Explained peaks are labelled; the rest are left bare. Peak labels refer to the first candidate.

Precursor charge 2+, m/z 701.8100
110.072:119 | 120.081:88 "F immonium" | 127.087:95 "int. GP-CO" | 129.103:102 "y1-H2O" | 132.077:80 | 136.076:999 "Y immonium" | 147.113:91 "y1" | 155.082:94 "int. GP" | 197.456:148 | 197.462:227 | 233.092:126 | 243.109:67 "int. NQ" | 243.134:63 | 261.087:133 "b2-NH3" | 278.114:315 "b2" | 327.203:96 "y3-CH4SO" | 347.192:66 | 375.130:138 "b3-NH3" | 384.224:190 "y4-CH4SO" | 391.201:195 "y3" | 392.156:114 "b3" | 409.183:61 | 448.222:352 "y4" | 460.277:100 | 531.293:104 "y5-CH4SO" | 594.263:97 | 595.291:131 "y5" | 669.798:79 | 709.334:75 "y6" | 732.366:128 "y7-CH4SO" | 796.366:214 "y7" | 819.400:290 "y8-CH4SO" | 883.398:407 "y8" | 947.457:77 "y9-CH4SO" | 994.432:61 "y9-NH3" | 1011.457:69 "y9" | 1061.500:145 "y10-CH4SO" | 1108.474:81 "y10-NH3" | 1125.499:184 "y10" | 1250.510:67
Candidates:
#1 YNNQSSNFGPM[Oxidation]K - 99%
Elemental formula: C59H87N17O21S; Mass error: +5.1 ppm; Bonds covered: 9 of 11; Residues the ladder does not order: Y1-N2, P10-M11

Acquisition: The sample analysed here came from Homo sapiens. Experimental condition: strain: HEK293; material: cells; fraction: 06. Precursor fragmentation: HCD.